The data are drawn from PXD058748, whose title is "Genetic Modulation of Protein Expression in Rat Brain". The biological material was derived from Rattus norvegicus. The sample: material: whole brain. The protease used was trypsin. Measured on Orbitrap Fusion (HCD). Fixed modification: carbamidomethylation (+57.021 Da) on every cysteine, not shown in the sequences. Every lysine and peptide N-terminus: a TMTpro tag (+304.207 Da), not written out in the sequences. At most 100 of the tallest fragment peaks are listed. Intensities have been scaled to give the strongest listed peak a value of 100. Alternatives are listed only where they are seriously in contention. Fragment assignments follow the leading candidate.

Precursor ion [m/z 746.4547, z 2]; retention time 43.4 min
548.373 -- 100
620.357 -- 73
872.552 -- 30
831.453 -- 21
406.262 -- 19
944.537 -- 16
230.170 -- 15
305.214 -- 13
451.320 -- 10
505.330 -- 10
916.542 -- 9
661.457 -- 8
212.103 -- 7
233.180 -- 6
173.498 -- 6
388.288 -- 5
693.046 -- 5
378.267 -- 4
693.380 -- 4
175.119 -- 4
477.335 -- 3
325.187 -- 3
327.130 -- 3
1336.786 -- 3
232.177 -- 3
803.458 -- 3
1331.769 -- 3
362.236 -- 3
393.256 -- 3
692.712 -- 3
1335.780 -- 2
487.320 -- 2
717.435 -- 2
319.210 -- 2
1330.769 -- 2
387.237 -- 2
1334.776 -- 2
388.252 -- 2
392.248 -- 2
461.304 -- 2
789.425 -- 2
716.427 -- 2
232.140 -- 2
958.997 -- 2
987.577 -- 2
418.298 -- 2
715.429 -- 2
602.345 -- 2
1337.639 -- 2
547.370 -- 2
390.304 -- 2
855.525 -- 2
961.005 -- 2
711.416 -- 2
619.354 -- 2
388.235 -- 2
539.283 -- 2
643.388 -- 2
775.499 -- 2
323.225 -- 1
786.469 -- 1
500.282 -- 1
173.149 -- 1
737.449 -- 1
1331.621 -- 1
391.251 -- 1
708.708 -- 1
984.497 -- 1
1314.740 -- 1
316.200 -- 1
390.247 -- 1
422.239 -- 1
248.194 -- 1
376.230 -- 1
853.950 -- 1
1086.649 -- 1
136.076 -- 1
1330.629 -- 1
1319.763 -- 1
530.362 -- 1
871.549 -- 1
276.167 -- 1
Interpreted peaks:
  451.32 y1
  548.37 y2
  661.46 y3
  775.50 y4
  388.25 y4^2
  872.55 y5
  987.58 y6
  1086.65 y7
  406.26 b1
  505.33 b2
  620.36 b3
  831.45 b5
  944.54 b6
  530.36 y2-H2O
  855.53 y5-NH3
  487.32 b2-H2O
  602.35 b3-H2O
  378.27 a1
  477.34 a2
  803.46 a5
  916.54 a6
  737.45 prec-H2O^2
  212.10 int. PN
  325.19 int. PNI
  327.13 int. DPN
  422.24 int. PNIP
  305.21 cleaved tag
Suggested sequence: TVDPNIPK - secure
Elemental formula: C55[13C]14H116N12[15N]4O19
Mass error: -0.4 ppm
Matched intensity: 73%
Bonds covered: 7 of 7
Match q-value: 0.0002
Neutral mass: 1490.895 Da
Order not fixed by the main ion series: none